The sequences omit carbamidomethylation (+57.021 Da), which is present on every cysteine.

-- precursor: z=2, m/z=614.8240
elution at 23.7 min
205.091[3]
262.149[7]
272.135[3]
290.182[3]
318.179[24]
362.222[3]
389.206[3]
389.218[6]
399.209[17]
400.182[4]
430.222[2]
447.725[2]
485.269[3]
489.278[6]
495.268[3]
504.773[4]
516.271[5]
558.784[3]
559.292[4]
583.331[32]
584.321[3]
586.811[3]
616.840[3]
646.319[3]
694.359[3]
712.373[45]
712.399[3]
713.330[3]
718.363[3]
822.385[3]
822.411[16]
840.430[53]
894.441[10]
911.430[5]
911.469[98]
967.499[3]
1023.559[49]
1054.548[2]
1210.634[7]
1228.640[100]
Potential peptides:
1. GFIAQEAIHSR [confident, 99%]
Modified residues: none
Formula: C54H85N17O16
Calculated mass: 1227.6360 Da
Precursor mass error: -2.1 ppm
Intensity explained: 75%
Cleavages seen: 6 of 10
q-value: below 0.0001
Protein's organism: Caulobacter vibrioides
Explained peaks: p at 1228.64, y8 at 911.47, y7 at 840.43, y6 at 712.37, y5 at 583.33, b3 at 318.18, y3 at 399.21, y8-NH3 at 894.44, y2 at 262.15, b4 at 389.22, AQEA internal at 400.18, y4-NH3 at 495.27, y6-H2O at 694.36, a3 at 290.18, b9 at 967.50, b6 at 646.32, y8-NH3++ at 447.73

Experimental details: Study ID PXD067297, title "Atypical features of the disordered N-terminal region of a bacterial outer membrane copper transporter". Source organism: Caulobacter vibrioides NA1000. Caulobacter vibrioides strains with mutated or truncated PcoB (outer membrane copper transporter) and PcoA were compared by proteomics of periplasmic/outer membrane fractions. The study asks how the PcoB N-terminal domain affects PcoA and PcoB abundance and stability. Sample conditions: strain: NA1000; medium: PYE. Enzyme used for proteolysis: trypsin. The mass spectrometer was timsTOF Pro.